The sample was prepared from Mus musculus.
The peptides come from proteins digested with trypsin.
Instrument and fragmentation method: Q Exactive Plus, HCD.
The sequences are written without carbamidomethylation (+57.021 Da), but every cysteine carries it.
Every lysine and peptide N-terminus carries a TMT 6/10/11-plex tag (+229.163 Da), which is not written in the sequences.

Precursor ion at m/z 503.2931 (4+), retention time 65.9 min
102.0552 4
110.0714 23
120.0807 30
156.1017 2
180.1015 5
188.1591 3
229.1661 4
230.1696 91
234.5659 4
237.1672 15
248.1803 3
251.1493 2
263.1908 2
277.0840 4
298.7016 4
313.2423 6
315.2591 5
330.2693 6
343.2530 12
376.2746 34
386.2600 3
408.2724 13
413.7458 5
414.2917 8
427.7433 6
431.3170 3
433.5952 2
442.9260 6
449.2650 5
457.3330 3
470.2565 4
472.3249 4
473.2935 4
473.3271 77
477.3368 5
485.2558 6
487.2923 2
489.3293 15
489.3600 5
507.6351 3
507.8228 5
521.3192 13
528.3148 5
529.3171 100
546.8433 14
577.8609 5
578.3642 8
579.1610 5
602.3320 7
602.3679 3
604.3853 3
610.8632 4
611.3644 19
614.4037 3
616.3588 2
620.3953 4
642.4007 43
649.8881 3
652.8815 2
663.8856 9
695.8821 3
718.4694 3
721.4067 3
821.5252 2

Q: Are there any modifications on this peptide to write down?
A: Yes (oxidation on M5).

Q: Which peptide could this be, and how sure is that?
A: IADLM(+15.99)EDKFPK (firm)

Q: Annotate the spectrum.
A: 102.0552 is Imm-E, 120.0807 is Imm-F, 230.1696 is tag ion, 237.1672 is y2^2+, 277.0840 is int. M(+15.99)E, 315.2591 is a1, 343.2530 is b1, 376.2746 is y1, 414.2917 is b2, 473.2935 is int. DK, 473.3271 is y2, 487.2923 is precursor-64^4+, 489.3293 is y4^2+, 529.3171 is b3, 546.8433 is y5^2+, 602.3320 is int. EDK, 611.3644 is y6^2+, 614.4037 is a4, 620.3953 is y3, 642.4007 is b4, 695.8821 is b8^2+

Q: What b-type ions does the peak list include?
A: b1, b2, b3, b4 and b8.

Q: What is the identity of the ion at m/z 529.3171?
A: Ion b3 is the peak at m/z 529.3171: the first 3 residues (IAD), charge 1+.

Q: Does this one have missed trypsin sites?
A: Yes: after K8 (1 in all).